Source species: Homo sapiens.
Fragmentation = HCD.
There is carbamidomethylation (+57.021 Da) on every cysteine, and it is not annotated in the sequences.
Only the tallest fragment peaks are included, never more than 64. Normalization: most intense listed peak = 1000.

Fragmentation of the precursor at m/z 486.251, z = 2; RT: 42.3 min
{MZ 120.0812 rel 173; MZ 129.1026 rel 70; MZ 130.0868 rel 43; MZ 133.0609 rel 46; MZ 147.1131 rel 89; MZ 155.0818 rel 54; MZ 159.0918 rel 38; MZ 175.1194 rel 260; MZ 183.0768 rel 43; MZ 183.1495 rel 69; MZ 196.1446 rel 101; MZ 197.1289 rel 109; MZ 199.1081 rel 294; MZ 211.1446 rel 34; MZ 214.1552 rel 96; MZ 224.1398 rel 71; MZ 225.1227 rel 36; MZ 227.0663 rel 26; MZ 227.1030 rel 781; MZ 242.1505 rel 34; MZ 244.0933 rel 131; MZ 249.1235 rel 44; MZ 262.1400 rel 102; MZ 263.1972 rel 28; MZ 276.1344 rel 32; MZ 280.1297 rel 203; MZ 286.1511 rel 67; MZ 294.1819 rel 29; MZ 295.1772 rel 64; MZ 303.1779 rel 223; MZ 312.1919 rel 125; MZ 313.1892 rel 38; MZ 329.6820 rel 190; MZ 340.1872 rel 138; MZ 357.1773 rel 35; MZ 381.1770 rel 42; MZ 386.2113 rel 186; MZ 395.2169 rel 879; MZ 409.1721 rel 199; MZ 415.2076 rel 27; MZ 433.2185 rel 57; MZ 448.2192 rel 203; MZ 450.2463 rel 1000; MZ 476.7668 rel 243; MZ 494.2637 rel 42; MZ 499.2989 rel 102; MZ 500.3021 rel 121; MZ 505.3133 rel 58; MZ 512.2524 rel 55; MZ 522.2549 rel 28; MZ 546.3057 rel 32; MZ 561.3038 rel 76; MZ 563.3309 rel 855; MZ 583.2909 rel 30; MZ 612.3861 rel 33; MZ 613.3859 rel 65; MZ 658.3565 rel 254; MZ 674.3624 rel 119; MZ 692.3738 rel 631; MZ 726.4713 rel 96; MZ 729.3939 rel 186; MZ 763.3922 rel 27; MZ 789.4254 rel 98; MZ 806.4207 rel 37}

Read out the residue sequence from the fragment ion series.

The neutral mass calculated from the precursor m/z 486.251 and charge 2+ is 970.487 Da.

y-ion series, C-terminus onward, starting at 19.018 (water plus a proton):
y1 175.1194: +156.1016 = R
y2 303.1779: +128.0585 = Q
y3 450.2463: +147.0684 = F
y4 563.3309: +113.0846 = L/I
y5 692.3738: +129.0429 = E
y6 789.4254: +97.0516 = P
Subtracting the last y ion from MH+: 182.07 = a stretch of undetermined residues

We read the b series from the N-terminus, starting from a proton (1.007):
b? 183.0768: +182.0695 = a stretch of undetermined residues
b? 280.1297: +97.0529 = P
b? 409.1721: +129.0424 = E
b? 522.2549: +113.0828 = L/I
Interval from the last b ion to the full peptide (MH+ less H2O): 431.23 = a stretch of undetermined residues

These steps get as far as <gap 182.0695>PELFQR, leaving the gaps open. Any L could be I.

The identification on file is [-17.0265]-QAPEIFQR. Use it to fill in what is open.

- [-17.0265]-QA: calculated 182.069, observed 182.0695
The whole peptide comes to 970.487 Da, against 970.487 measured.

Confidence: secure
Fragment ions:
y1	175.12
y2	303.18
y3	450.25
y4	563.33
y5	692.37
y6	789.43
y6++	395.22
b2	183.08
b3	280.13
b4	409.17
b5	522.25
y2-NH3	286.15
y3-NH3	433.22
y4-NH3	546.31
y5-H2O	674.36
y6-H2O++	386.21
a2	155.08
a4	381.18
a5	494.26
internal PE-CO	199.11
internal PE	227.10
internal FQ	276.13
internal PEI	340.19
F immonium	120.08